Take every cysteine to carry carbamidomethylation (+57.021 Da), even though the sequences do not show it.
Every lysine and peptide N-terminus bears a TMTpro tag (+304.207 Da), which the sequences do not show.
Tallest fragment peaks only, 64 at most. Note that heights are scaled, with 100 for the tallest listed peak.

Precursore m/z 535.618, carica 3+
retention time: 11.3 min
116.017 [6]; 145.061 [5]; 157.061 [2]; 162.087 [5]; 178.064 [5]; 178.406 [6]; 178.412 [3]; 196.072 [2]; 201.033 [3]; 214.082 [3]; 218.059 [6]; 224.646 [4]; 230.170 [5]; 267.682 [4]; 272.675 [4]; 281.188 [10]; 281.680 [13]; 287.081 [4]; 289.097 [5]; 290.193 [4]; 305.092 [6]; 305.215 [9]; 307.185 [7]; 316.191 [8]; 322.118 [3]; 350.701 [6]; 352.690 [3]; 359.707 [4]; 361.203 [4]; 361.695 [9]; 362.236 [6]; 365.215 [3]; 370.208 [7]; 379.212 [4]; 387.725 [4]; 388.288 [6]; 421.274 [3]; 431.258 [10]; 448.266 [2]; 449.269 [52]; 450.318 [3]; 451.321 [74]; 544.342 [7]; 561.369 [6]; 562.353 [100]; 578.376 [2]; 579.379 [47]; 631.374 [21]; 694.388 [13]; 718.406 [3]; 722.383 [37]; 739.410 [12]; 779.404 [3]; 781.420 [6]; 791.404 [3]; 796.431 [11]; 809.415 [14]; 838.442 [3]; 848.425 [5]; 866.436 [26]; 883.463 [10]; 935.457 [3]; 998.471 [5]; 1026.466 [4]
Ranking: {"GSLCSGCQK": "99%"}
Modifications: only the fixed ones
Intensity explained: 78%
Organism: Homo sapiens
Observed mass: 1603.832 Da
Order not shown by the fragments: none
Fragment ions:
451.321: y1
579.379: y2
290.193: y2 2+
739.410: y3
370.208: y3 2+
796.431: y4
883.463: y5
362.236: b1
449.269: b2
562.353: b3
722.383: b4
809.415: b5
866.436: b6
1026.466: b7
561.369: y2-H2O
281.680: y2-NH3 2+
361.695: y3-NH3 2+
779.404: y4-NH3
431.258: b2-H2O
544.342: b3-H2O
791.404: b5-H2O
848.425: b6-H2O
421.274: a2
694.388: a4
781.420: a5
838.442: a6
998.471: a7
145.061: internal SG
218.059: internal GC
287.081: internal CSG-H2O
289.097: internal CQ
305.092: internal CSG
305.215: whole tag

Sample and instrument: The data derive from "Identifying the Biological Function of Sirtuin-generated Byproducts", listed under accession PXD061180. Sample origin: Homo sapiens. Recorded for this sample: strain: HCT116; material: cell lysate; extract: soluble fraction after 48-58 °C heat gradient; multiplexed treatments: water control, O-acetyl-ADP-ribose, ADP-ribose, nicotinamide, NAD, AMP (1 mM each). The digest was prepared with trypsin. The peptide ions were fragmented by HCD; the mass spectrometer was Orbitrap Fusion Lumos.